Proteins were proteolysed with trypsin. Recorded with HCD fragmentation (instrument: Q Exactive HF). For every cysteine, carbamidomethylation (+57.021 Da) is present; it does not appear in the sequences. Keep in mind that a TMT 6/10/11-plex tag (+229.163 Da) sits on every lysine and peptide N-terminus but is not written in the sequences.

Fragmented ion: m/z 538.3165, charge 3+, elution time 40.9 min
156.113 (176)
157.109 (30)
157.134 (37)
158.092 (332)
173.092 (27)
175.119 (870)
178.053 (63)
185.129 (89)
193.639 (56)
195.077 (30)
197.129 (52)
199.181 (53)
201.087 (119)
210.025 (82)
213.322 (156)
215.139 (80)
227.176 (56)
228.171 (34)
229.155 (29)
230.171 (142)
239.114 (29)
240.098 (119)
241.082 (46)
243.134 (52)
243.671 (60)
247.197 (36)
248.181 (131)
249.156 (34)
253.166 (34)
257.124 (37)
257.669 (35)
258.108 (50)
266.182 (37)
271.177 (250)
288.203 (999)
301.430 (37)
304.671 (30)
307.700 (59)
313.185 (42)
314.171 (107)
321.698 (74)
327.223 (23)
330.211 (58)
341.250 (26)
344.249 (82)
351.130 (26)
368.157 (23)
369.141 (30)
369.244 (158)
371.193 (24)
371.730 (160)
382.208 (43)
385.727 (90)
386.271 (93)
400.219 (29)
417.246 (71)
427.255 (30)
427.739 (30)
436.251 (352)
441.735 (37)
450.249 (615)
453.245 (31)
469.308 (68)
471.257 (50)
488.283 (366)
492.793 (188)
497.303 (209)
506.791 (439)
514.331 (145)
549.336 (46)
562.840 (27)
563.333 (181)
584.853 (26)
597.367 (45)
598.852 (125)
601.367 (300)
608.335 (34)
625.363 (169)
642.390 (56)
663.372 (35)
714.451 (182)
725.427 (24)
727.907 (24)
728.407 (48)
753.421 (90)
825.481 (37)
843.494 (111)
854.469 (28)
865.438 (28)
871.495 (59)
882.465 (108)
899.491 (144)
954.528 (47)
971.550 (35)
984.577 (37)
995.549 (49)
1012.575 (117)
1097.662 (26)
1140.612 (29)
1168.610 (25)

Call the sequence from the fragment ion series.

The precursor at m/z 538.3165, charge 3+, has a neutral mass of 1611.928 Da.

With water plus a proton (19.018) as the starting point, the y ladder from the C-terminus reads:
y1 175.119: +156.101 = R
y2 288.203: +113.084 = L/I
y3 417.246: +129.043 = E
y4 488.283: +71.037 = A
y5 601.367: +113.084 = L/I
y6 714.451: +113.084 = L/I
y7 843.494: +129.043 = E
y8 971.550: +128.056 = Q
MH+ minus the last y ion: 641.38 = an unread stretch

Stepping through the b ions from the N-terminus, beginning from a proton (1.007):
b1 386.271: +385.264 = R with the terminal +229.16
b2 514.331: +128.060 = Q
b3 642.390: +128.059 = Q
b5 899.491: +257.101 = possibly A + W, or C(+57.02) + P, or E + Q
b6 1012.575: +113.084 = L/I

It matches RQQQELIAELR, which is 1611.926 Da by calculation. Caveat: nothing in these steps tells L from I.

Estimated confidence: high, 99%
Fragment annotation: 288.203 y2 | 175.119 y1 | 450.249 b5++ | 506.791 b6++ | 488.283 y4 | 158.092 y1-NH3 | 601.367 y5 | 271.177 y2-NH3 | 497.303 b2-NH3 | 714.451 y6 | 563.333 b7++ | 625.363 b3-NH3 | 514.331 b2 | 899.491 b5 | 230.171 whole tag | 598.852 b8++ | 240.098 int QE-H2O | 201.087 int AE | 1012.575 b6 | 843.494 y7 | 882.465 b5-NH3 | 314.171 int IAE | 386.271 b1 | 385.727 b4++ | 753.421 b4-NH3 | 185.129 int IA | 215.139 int EL-CO | 321.698 b3++ | 417.246 y3 | 871.495 a5 | 227.176 int LI | 193.639 b1++ | 642.390 b3 | 199.181 int LI-CO | 243.134 int EL | 471.257 y4-NH3 | 258.108 int QE | 995.549 b6-NH3 | 954.528 y8-NH3 | 313.185 b3-NH3++ | 441.735 b5-NH3++ | 157.134 int IA-CO | 257.124 int QQ | 825.481 y7-H2O | 984.577 a6 | 971.550 y8 | 257.669 b2++ | 663.372 b9++ | 249.156 b2-NH3++ | 157.109 y1-H2O | 427.255 int ELIA | 400.219 y3-NH3 | 173.092 int AE-CO | 371.193 int QEL